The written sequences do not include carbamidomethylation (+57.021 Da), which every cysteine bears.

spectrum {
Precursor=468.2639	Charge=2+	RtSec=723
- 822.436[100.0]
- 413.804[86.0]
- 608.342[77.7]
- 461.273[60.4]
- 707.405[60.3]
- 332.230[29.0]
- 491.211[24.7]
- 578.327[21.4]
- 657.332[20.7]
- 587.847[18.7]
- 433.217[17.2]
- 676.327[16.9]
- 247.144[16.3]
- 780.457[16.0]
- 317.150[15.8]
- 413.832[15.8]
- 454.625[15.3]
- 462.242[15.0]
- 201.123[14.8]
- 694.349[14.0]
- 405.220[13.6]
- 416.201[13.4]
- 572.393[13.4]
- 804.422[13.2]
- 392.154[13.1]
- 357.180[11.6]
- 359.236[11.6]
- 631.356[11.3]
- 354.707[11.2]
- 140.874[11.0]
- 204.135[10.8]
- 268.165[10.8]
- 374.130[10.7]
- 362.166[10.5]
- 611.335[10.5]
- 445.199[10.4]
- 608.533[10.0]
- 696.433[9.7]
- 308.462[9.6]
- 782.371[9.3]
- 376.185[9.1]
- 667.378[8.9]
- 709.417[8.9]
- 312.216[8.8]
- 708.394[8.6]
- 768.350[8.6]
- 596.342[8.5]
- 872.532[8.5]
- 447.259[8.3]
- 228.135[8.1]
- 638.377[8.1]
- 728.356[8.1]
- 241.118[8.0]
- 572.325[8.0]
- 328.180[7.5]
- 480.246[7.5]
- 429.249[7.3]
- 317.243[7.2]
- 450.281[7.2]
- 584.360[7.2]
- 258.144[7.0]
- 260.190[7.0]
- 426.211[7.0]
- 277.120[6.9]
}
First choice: IDVFEKGK - 99%
PTMs: none
Molecular formula: C43H70N10O13
Precursor error: +0.9 ppm
Explained intensity: 37%
Bonds covered: 6 of 7
Stretches of unproven order: G7-K8
Interpreted peaks: 204.14 = y2+, 332.23 = y3+, 461.27 = y4+, 608.34 = y5+, 707.41 = y6+, 822.44 = y7+, 804.42 = y7-H2O+, 201.12 = a2+, 376.19 = VFE internal, 491.21 = DVFE internal

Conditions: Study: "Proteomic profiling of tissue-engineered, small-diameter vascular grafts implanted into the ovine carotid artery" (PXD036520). This one is from Ovis aries. Peptides were produced with trypsin as the protease. Acquisition instrument: timsTOF Pro.